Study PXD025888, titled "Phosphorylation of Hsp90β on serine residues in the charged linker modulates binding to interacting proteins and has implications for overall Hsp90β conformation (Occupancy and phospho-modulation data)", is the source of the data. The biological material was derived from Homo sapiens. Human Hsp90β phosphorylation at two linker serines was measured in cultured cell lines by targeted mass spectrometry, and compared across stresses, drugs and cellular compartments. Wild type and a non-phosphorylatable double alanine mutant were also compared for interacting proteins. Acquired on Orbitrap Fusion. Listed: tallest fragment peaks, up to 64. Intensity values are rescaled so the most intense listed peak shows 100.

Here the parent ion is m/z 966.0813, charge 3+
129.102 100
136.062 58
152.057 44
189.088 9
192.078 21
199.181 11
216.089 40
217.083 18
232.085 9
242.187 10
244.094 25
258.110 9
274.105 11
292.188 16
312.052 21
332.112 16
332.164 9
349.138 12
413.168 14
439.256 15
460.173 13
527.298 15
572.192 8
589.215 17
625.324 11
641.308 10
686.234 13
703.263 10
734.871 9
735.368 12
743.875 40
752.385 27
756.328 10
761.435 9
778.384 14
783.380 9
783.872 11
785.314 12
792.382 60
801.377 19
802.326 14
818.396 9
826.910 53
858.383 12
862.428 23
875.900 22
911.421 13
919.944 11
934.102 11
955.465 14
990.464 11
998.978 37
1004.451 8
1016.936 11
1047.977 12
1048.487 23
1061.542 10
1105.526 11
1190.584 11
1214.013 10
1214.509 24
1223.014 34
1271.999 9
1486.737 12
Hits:
  TDDQENVSADAPS[Phospho]PAQENGEK[Label:13C(6)15N(2)]GEFHK[Label:13C(6)15N(2)], 0.99
Modifications: phosphorylation on S13, a heavy SILAC label on K21 and a heavy SILAC label on K26
Chemical formula: C103[13C]12H175N30[15N]4O51P
Bond coverage: 16 of 25
From protein: Nuclear prelamin A recognition factor (NARF, Q9UHQ1)
Organism: Homo sapiens
Residues the ladder does not order: T1-D2, A9-D10, P12-S13, P14-Q16, N18-E20, G22-E23, H25-K26
What each peak is:
- 189.088: a2
- 217.083: b2
- 244.094: internal DQ
- 258.110: internal QE
- 274.105: internal SAD
- 292.188: y2
- 332.112: b3
- 439.256: y3
- 460.173: b4
- 572.192: b5-NH3
- 589.215: b5
- 625.324: y5
- 686.234: b6-NH3
- 703.263: b6
- 734.871: y13-H2O++
- 735.368: y13-NH3++
- 743.875: y13++
- 761.435: y6
- 778.384: y14-H3PO4++
- 802.326: b7
- 826.910: y15-H3PO4++
- 862.428: y16-H3PO4++
- 875.900: y15++
- 911.421: y16++
- 919.944: y17-H3PO4++
- 955.465: y18-H3PO4++
- 998.978: y19-H3PO4++
- 1004.451: y18++
- 1047.977: y19++
- 1048.487: y19++ iso1
- 1061.542: y9
- 1105.526: y21-H3PO4++
- 1190.584: y10
- 1486.737: y13